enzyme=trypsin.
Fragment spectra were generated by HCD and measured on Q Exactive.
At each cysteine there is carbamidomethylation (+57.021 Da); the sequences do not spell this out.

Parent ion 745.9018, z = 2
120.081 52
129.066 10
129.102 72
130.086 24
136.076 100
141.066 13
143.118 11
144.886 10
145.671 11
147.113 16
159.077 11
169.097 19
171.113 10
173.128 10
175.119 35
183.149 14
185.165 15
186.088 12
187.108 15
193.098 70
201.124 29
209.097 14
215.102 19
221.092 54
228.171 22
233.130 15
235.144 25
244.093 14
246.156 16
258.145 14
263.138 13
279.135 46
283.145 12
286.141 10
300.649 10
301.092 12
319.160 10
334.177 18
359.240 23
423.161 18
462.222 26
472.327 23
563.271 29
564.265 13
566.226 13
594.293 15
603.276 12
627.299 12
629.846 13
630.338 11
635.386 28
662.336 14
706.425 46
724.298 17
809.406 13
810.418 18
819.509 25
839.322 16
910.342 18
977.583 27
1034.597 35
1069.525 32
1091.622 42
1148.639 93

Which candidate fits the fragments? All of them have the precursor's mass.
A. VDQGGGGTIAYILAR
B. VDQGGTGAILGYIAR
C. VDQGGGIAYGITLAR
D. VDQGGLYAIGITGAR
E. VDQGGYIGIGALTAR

A; VDQGGGGTIAYILAR.

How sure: high
Labelled peaks: [(136.076, "Imm-Y"), (175.119, "y_1"), (187.108, "a_2"), (215.102, "b_2"), (246.156, "y_2"), (359.240, "y_3"), (472.327, "y_4"), (629.846, "y_13-H2O²⁺"), (630.338, "y_13-NH3²⁺"), (635.386, "y_5"), (706.425, "y_6"), (819.509, "y_7"), (977.583, "y_9"), (1034.597, "y_10"), (1091.622, "y_11"), (1148.639, "y_12")]